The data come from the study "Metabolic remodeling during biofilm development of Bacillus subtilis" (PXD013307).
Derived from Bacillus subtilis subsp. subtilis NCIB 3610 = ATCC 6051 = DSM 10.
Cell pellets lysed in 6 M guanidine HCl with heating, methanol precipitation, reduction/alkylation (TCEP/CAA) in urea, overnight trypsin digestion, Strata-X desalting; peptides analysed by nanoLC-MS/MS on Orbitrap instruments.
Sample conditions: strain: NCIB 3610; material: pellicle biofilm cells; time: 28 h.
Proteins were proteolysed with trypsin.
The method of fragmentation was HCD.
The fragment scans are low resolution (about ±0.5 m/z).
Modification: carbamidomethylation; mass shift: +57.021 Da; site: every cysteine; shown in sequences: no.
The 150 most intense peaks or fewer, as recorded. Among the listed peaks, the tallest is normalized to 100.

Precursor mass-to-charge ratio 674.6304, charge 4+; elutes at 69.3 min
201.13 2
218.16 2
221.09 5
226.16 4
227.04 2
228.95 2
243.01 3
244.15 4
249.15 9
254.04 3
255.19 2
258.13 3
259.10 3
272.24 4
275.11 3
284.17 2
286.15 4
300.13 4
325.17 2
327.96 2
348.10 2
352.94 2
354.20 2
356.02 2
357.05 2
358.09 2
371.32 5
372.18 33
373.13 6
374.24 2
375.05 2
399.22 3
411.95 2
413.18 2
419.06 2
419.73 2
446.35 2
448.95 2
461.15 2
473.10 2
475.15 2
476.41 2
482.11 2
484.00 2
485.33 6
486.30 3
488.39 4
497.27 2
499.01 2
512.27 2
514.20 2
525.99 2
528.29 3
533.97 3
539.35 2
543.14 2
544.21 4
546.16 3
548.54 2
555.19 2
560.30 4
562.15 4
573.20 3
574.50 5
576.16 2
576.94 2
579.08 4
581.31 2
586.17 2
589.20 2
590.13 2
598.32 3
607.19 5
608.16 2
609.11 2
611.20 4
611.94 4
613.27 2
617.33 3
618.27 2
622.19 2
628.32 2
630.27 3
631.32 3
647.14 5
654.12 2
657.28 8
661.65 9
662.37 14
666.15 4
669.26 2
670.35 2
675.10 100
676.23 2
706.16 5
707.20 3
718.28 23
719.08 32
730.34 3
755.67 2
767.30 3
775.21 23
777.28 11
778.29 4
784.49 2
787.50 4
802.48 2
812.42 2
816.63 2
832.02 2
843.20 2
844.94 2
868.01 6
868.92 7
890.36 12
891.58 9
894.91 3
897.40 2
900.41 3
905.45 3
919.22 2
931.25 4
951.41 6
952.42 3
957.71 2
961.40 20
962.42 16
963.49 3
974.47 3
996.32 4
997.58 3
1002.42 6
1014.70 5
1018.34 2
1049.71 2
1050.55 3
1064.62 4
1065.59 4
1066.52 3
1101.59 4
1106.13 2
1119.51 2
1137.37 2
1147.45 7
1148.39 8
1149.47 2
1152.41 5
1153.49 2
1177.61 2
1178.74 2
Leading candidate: (-17.03)-QADTAHVALAWLLTRPAIDAIIPGAK (very high)
Modified residues: cyclisation to pyroglutamate on the N-terminus
Backbone bonds with an ion: 15 of 25
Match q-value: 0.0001
Protein: Uncharacterized oxidoreductase YccK (yccK, P46905)
Position in protein: 256-281
Observed mass: 2694.492 Da
Peaks accounted for:
ion	m/z
y2	218.16
y3	275.11
y4	372.18
y5	485.33
y6	598.32
y9	897.40
y11	1065.59
y13^2	662.37
y14^2	718.28
y15^2	775.21
y16^2	868.01
b6	607.19
b7	706.16
b8	777.28
b9	890.36
b10	961.40
b11	1147.45
b17^2	900.41
y6-NH3	581.31
b6-H2O	589.20
y4 13C	373.13
b6 13C	608.16
b7 13C	707.20
b8 13C	778.29
b10 13C	962.42
y11 13C	1066.52